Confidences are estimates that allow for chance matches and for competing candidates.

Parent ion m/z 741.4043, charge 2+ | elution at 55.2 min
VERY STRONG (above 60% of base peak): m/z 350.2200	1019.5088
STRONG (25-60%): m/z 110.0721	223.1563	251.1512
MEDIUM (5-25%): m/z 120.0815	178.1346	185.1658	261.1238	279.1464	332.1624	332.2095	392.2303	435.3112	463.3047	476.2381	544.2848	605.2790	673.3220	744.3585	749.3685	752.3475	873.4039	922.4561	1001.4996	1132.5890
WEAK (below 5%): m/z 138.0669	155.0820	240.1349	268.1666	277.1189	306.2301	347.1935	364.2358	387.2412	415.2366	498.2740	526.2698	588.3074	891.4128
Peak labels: y3 347.1935, y4 476.2381, y5 605.2790, y6 752.3475, y8 922.4561, y9 1019.5088, y10 1132.5890, b3 350.2200, b4 463.3047, y9-H2O 1001.4996, b3-H2O 332.2095, a2 185.1658, a4 435.3112, int. PG 155.0820, int. IH-CO 223.1563, int. IH 251.1512, int. LPG 268.1666, int. FE 277.1189, int. IHL 364.2358, int. PGLF 415.2366, int. PGLFEE 673.3220, H immonium 110.0721, F immonium 120.0815
Sequence: VIHLPGLFEEAEK
Match probability: 99%
Mods: none
Calculated mass: 1480.7926 Da
Bond coverage: 7 of 12
Order taken from the database: V1-H3, G6-L7, A11-K13

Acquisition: Species sampled: Homo sapiens. Dissociation method: HCD.